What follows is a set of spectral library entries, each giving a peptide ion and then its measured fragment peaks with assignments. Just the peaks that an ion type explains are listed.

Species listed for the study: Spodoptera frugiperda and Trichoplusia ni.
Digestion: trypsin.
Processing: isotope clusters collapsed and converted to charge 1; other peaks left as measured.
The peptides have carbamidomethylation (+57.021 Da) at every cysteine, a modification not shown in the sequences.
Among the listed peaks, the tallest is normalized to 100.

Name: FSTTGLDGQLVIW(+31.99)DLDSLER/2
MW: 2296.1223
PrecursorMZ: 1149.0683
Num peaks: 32
120.08 34 imm F
175.12 44 y1
185.09 14 internal TT-H2O
186.09 6 internal GQ
203.10 7 internal TT
207.11 9 a2
217.10 9 b2-H2O
229.12 5 internal LD
235.11 11 b2
272.16 12 internal TGL
301.11 12 internal DGQ
304.16 10 y2
318.15 14 b3-H2O
387.19 14 internal TGLD
414.20 7 internal LDGQ
417.25 7 y3
419.19 9 b4-H2O
476.21 5 b5-H2O
504.28 89 y4
589.30 6 b6-H2O
619.30 16 y5
732.39 52 y6
847.42 21 y7
1048.46 44 y8-NH3
1065.49 43 y8
1178.57 100 y9
1277.64 85 y10
1390.72 66 y11
1575.80 56 y13
1690.83 47 y14
1803.92 6 y15
1860.94 7 y16
Chance of being right: 0.90

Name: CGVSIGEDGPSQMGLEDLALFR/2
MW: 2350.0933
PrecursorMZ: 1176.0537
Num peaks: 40
120.08 8 imm F
133.04 10 a1
169.10 8 internal VS-H2O
173.13 13 internal SI-CO
175.12 32 y1
187.07 5 internal GE
187.11 7 internal VS
190.07 4 a2
201.12 13 internal SI
218.06 49 b2
240.13 4 internal SIG-H2O
244.13 4 internal GVS
258.14 5 internal SIG
289.13 26 a3
300.16 6 internal IGE
313.15 5 internal PSQ
317.13 80 b3
322.19 26 y2
376.16 5 a4
386.15 68 b4-H2O
404.16 26 b4
435.27 25 y3
499.23 10 b5-H2O
506.31 26 y4
619.39 67 y5
734.42 21 y6
863.46 25 y7
976.55 7 y8
1033.57 67 y9
1164.61 49 y10
1275.64 14 y11-NH3
1292.67 11 y11
1379.70 13 y12
1476.75 38 y13
1515.76 5 y14-H2O
1533.77 100 y14
1648.81 11 y15
1777.84 7 y16
1834.87 61 y17
2034.98 7 y19
Chance of being right: 0.99